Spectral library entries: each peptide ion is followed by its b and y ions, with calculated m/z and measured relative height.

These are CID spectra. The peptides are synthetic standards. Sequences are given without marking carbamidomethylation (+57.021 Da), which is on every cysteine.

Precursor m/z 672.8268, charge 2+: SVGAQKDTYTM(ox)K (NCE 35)
579.777 : 100 = y10(2+)
659.307 : 33 = y5
686.347 : 29 = b7
774.334 : 29 = y6
902.429 : 29 = y7
950.458 : 14 = b9
1030.487 : 14 = y8
1158.546 : 14 = y10
395.196 : 10 = y3
558.259 : 10 = y4
571.320 : 10 = b6
1051.505 : 10 = b10
1198.541 : 10 = b11
244.129 : 5 = b3
294.148 : 5 = y2
443.225 : 5 = b5
629.311 : 5 = y11(2+)
787.394 : 5 = b8

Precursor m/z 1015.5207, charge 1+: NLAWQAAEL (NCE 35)
884.426 : 100 = b8
755.383 : 35 = b7
684.346 : 19 = b6
717.357 : 13 = y6
613.309 : 11 = b5
531.277 : 9 = y5
788.394 : 5 = y7
485.251 : 4 = b4
901.478 : 2 = y8

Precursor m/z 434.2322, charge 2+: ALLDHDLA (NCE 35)
683.336 : 100 = y6
778.409 : 43 = b7
185.128 : 32 = b2
389.708 : 28 = b7(2+)
665.325 : 22 = b6
570.252 : 20 = y5
342.172 : 10 = y6(2+)
398.714 : 6 = y7(2+)
298.213 : 5 = b3
333.166 : 3 = b6(2+)
413.239 : 3 = b4
203.139 : 2 = y2
455.225 : 2 = y4
550.298 : 2 = b5
796.420 : 2 = y7

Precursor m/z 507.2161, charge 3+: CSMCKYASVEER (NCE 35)
619.305 : 100 = y5
433.204 : 65 = y3
636.789 : 59 = y10(2+)
451.172 : 54 = b7(2+)
415.653 : 48 = b6(2+)
532.273 : 28 = y4
571.269 : 28 = y9(2+)
690.342 : 28 = y6
304.162 : 24 = y2
608.743 : 22 = b10(2+)
680.305 : 22 = y11(2+)
379.110 : 20 = b3
427.206 : 15 = y7(2+)
673.265 : 15 = b11(2+)
830.299 : 15 = b6
901.336 : 15 = b7
310.156 : 13 = y5(2+)
491.254 : 13 = y8(2+)
175.119 : 11 = y1
248.070 : 11 = b2
266.640 : 11 = y4(2+)
539.141 : 11 = b4
544.222 : 11 = b9(2+)
667.236 : 11 = b5
334.122 : 7 = b5(2+)
345.674 : 4 = y6(2+)
853.405 : 4 = y7
988.369 : 4 = b8
217.106 : 2 = y3(2+)